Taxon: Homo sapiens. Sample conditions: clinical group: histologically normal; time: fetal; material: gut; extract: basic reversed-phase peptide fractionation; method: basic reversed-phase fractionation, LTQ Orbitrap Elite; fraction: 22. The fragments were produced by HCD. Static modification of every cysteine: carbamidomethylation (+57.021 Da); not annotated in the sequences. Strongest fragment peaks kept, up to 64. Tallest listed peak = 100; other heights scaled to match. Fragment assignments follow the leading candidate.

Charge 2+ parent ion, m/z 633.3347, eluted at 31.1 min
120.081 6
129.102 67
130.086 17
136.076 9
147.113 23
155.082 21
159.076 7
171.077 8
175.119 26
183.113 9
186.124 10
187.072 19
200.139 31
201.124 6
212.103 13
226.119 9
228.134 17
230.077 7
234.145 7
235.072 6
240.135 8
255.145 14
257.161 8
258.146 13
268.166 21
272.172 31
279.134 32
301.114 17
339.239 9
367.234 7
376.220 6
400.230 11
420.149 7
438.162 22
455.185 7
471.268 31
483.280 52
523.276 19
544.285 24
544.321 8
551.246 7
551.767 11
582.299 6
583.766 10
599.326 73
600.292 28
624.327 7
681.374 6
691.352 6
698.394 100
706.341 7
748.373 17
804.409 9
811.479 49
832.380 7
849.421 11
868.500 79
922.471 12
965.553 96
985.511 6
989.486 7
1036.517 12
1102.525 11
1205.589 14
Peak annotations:
175.119,y1 +R
272.172,y2 +P
400.230,y3 +Q
471.268,y4 +A
599.326,y5 +Q
698.394,y6 +V
811.479,y7 +L
868.500,y8 +G
965.553,y9 +P
483.280,y9^2
187.072,b2 +AD
301.114,b3 +N
455.185,b5 +PG
255.145,y2-NH3
582.299,y5-NH3
681.374,y6-NH3
438.162,b5-NH3
551.246,b6-NH3
159.076,a2
624.327,parent-H2O^2
155.082,int(PG)
200.139,int(VQ-CO)
212.103,int(NP)
226.119,int(QP)
228.134,int(VQ)
230.077,int(DN)
268.166,int(PGL)
367.234,int(PGLV)
Sequence: ADNPGLVQAQPR - 99%
PTMs: none
Monoisotopic mass: 1264.6524 Da
Error: +1.9 ppm
Backbone bonds with an ion: 10 of 11
Source protein: Tensin-3 (TNS3, Q68CZ2)
Location: 617-628
Species: Homo sapiens
Residues the ladder does not order: A1-D2